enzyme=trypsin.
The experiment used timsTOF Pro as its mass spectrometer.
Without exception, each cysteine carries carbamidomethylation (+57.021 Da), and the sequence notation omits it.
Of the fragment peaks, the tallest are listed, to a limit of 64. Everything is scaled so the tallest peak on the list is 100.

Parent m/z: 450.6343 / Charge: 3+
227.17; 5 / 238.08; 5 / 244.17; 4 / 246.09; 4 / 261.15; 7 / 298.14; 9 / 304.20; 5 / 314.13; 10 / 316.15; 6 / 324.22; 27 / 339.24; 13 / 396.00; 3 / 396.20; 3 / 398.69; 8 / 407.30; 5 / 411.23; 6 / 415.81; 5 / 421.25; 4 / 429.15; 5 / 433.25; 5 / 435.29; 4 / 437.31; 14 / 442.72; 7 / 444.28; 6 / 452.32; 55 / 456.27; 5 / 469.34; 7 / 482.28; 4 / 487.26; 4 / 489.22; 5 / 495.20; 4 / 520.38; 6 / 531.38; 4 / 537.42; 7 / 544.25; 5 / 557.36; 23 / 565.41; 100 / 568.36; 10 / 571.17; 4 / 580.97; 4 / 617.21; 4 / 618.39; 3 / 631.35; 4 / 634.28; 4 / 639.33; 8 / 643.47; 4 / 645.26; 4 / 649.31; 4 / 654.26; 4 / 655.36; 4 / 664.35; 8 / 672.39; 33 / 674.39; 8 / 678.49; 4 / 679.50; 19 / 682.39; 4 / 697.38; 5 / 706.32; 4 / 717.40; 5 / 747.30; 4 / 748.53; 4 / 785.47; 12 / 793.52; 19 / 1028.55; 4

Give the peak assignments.
y2 = 244.17; y4 = 444.28; y5 = 557.36; y6 = 672.39; y7 = 785.47; b3 = 339.24; b4 = 452.32; b5 = 565.41; b6 = 678.49; b7 = 793.52; y6-NH3 = 655.36; int DLS-H2O = 298.14; int DLS = 316.15; int PLLI = 437.31

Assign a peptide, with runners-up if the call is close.
KPLLILDLSIPK (confidence 99%)

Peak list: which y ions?
y2, y4, y5, y6 and y7.

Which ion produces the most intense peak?
m/z 565.41 is due to b5, that is, the first 5 residues (KPLLI), charge 1+.